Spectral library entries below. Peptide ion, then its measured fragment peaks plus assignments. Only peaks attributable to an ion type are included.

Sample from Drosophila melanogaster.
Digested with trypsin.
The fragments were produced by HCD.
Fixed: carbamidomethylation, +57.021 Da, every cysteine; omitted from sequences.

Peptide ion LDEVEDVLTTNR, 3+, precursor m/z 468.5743
102.056 5 imm E
158.093 6 y1-NH3
175.120 17 y1
187.145 4 internal LT-CO
201.124 13 a2
211.109 5 b2-H2O
215.140 6 internal LT
217.083 4 internal DE-CO
227.068 3 internal DE-H2O
229.120 21 b2
245.078 22 internal DE
272.137 8 y2-NH3
289.164 6 y2
340.152 3 b3-H2O
344.147 18 internal DEV
358.162 21 b3
390.211 30 y3
457.231 11 b4
473.189 7 internal DEVE
491.259 100 y4
586.275 4 b5
586.333 11 y5-H2O
604.344 41 y5
683.291 3 b6-H2O
685.404 4 y6-H2O
701.302 17 b6
800.370 4 b7
818.440 4 y7
929.469 6 y8-H2O
Confidence: 0.99

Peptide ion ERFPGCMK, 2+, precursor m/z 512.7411
102.056 11 a1
104.054 23 imm M
120.082 24 imm F
129.103 100 y1-H2O
130.087 36 y1-NH3
133.044 8 imm C(cam)
147.114 65 y1
269.126 6 b2-NH3
278.154 10 y2
286.153 6 b2
433.220 6 b3
587.296 14 b5
592.260 10 y5
719.333 10 a6
747.326 21 b6
850.372 22 a7
878.366 11 b7
Confidence: 0.99

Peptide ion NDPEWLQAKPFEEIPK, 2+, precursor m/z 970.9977
120.081 7 imm F
129.103 24 y1-H2O
130.087 5 y1-NH3
147.113 14 y1
159.092 12 imm W
199.108 7 internal PE-CO
200.140 4 internal AK
226.156 19 y2-H2O
227.104 25 internal PE
242.150 5 internal LQ
244.167 100 y2
327.131 4 b3
413.183 16 internal PEW
439.148 6 b4-NH3
456.175 13 b4
503.215 9 internal PFEE
526.269 10 internal PEWL
614.258 7 a5
616.300 10 internal PFEEI
642.254 16 b5
725.360 5 internal PEWLQA
743.408 4 y12^2
744.397 11 y6-H2O
755.339 15 b6
856.461 19 y14^2
859.458 25 y7
883.395 7 b7
937.408 6 b8-NH3
954.437 13 b8
987.552 13 y8
1058.590 13 y9
1186.646 12 y10
1299.730 17 y11
1697.813 9 b14
Confidence: 0.99

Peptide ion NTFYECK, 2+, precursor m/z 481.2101
120.082 31 imm F
129.103 33 y1-H2O
130.087 13 y1-NH3
133.044 8 imm C(cam)
136.076 100 imm Y
147.114 19 y1
188.104 30 a2
198.088 8 b2-H2O
216.099 19 b2
289.134 6 y2-H2O
290.118 7 y2-NH3
307.145 63 y2
418.177 25 y3-H2O
436.187 20 y3
599.252 62 y4
746.322 45 y5
Confidence: 0.99

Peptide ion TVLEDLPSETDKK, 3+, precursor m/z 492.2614
102.056 4 imm E
129.103 27 y1-H2O
130.087 10 y1-NH3
147.113 21 y1
173.129 100 a2
201.124 29 b2
275.209 12 y2
358.162 41 internal LED
402.710 8 y7^2
443.252 7 b4
530.212 9 internal PSETD
620.327 4 y5
637.834 4 y11^2
638.331 4 y11^2 iso1
658.306 7 internal PSETDK
707.361 9 y6
786.401 6 y7-H2O
804.413 50 y7
917.496 5 y8
1032.524 13 y9
Confidence: 0.99